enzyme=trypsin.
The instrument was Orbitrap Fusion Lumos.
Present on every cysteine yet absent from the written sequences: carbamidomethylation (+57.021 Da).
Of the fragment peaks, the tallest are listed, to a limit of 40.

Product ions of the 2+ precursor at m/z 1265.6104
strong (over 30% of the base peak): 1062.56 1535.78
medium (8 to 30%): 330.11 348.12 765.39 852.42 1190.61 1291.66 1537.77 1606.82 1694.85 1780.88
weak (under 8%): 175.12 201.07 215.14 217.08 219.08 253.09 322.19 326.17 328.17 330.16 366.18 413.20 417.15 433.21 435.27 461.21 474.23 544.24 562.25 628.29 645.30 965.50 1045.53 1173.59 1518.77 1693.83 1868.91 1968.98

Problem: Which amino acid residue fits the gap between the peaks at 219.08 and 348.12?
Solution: The match is glutamate (E): gap 129.04, residue mass 129.04.

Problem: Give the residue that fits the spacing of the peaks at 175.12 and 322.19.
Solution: Difference 147.07, in line with phenylalanine (F) (residue mass 147.07).

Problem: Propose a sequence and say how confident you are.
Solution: MSEITTSSSAPFTQPLSSNEIFR
Estimated probability: 99%

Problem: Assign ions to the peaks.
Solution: 175.12 = y1 +R, 322.19 = y2 +F, 435.27 = y3 +I, 765.39 = y6 +SNE, 852.42 = y7 +S, 965.50 = y8 +L, 1062.56 = y9 +P, 1190.61 = y10 +Q, 1291.66 = y11 +T, 1535.78 = y13 +PF, 1606.82 = y14 +A, 1780.88 = y16 +SS, 1968.98 = y18 +TS, 219.08 = b2 +MS, 348.12 = b3 +E, 461.21 = b4 +I, 562.25 = b5 +T, 1045.53 = y9-NH3, 1173.59 = y10-NH3, 1518.77 = y13-NH3, 201.07 = b2-H2O, 330.11 = b3-H2O, 544.24 = b5-H2O, 645.30 = b6-H2O, 433.21 = a4, 215.14 = internal-IT, 217.08 = internal-SE, 330.16 = internal-SEI, 474.23 = internal-PFTQ, 628.29 = internal-PLSSNE

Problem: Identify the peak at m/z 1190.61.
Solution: You are looking at y10 at m/z 1190.61, which corresponds to the last 10 residues (QPLSSNEIFR), charge 1+.

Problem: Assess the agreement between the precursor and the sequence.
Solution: The expected m/z is 1265.6101, making the error +0.2 ppm.